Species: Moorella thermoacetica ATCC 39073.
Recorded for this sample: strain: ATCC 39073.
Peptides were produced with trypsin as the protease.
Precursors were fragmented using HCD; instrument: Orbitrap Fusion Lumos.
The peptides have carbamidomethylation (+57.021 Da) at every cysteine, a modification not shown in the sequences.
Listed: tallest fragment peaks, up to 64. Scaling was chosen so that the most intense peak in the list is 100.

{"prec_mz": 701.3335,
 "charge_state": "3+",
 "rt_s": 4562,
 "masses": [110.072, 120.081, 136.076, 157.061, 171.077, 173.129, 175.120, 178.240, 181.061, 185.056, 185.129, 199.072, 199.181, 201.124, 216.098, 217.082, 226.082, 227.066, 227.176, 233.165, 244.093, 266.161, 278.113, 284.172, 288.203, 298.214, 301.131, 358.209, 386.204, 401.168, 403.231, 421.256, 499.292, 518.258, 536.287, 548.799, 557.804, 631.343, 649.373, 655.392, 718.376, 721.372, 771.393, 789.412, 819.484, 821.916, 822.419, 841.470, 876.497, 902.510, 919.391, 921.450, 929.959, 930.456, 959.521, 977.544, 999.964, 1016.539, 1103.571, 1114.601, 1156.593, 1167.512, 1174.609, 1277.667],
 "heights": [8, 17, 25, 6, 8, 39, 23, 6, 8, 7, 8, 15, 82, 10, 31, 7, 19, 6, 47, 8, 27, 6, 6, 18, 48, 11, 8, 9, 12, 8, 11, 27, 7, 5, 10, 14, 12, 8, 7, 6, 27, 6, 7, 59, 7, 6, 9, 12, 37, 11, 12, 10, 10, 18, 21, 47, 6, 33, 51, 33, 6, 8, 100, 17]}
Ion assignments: 175.120 (y1), 421.256 (y3), 536.287 (y4), 649.373 (y5), 819.484 (y7), 876.497 (y8), 977.544 (y9), 1114.601 (y10), 557.804 (y10^2+), 1277.667 (y11), 771.393 (y13^2+), 821.916 (y14^2+), 929.959 (y16^2+), 244.093 (b2), 548.799 (y10-18^2+), 921.450 (y16-17^2+), 226.082 (b2-18), 227.066 (b2-17), 216.098 (a2), 110.072 (immonium H), 120.081 (immonium F), 136.076 (immonium Y), 822.419 (y14^2+ M+1), 930.456 (y16^2+ M+1)
Plausible peptides:
1. NESETTYYHTGGLIDFVR (confidence 99%)
Modifications: none
Matched intensity: 36%
Bonds covered: 12 of 17
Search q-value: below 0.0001
Looks chimeric with: IIASGGIASLDDLR/2 at m/z 700.89, with 227.176 (b2), 288.203 (y2), 298.214 (b3), 403.231 (y3), 499.292 (b6), 518.258 (y4), 631.343 (y5), 718.376 (y6), 789.412 (y7), 959.521 (y9), 1016.539 (y10), 1103.571 (y11), 1174.609 (y12)